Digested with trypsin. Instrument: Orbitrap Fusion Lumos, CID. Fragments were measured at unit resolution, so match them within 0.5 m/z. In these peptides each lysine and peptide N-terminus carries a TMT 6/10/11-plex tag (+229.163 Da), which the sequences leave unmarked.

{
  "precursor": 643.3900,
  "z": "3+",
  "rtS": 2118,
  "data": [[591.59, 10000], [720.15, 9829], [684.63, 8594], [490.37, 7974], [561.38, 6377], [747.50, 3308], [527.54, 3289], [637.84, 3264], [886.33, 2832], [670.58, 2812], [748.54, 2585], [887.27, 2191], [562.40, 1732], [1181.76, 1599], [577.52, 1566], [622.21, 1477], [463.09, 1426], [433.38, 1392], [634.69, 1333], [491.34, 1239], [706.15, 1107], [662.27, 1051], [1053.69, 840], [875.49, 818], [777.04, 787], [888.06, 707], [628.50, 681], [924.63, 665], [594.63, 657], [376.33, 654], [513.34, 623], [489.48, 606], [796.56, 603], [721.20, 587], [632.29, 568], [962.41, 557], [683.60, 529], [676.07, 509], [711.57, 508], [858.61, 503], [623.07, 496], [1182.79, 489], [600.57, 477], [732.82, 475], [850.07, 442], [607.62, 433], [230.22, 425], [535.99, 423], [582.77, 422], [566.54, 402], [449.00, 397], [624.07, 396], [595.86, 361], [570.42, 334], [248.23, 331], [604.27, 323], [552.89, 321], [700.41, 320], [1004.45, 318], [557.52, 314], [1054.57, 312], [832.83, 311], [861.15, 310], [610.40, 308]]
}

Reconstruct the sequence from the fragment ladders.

Precursor record: m/z 643.3900 | charge 3+ | neutral mass 1927.148 Da.

Stepping through the y ions from the C-terminus, beginning from water plus a proton (19.018):
y1 376.33: +357.31 = K(+229.16)
y2 433.38: +57.05 = G
y3 490.37: +56.99 = G
y4 561.38: +71.01 = A
y5 747.50: +186.12 = W
y6 875.49: +127.99 = Q
Last y ion to MH+: 1052.67 = an unread stretch

We read the b series from the N-terminus, starting from a proton (1.007):
b(n) 570.42: +569.41 = an unread stretch
b(n) 683.60: +113.18 = L/I
b(n) 796.56: +112.96 = L/I
b(n) 924.63: +128.07 = Q
b(n) 1053.69: +129.06 = E
b(n) 1181.76: +128.07 = Q

Sequence with mass gaps: <569.41>LLQEQWAGGK. L is written for L/I.

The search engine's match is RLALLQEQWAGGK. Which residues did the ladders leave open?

569.41: [TMT6plex]-RLA, 569.385 by calculation
Total: 1927.141 Da calculated, 1927.148 Da from the precursor.

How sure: near certain, 99%
Interpreted peaks: 376.33 y1, 433.38 y2, 463.09 b6^2, 490.37 y3, 491.34 y3 iso1, 527.54 b7^2, 561.38 y4, 562.40 y4 iso1, 570.42 b3, 591.59 b8^2, 683.60 b4, 684.63 b9^2, 720.15 b10^2, 747.50 y5, 777.04 b12^2, 796.56 b5, 875.49 y6, 924.63 b6, 1053.69 b7, 1054.57 b7 iso1, 1181.76 b8, 1182.79 b8 iso1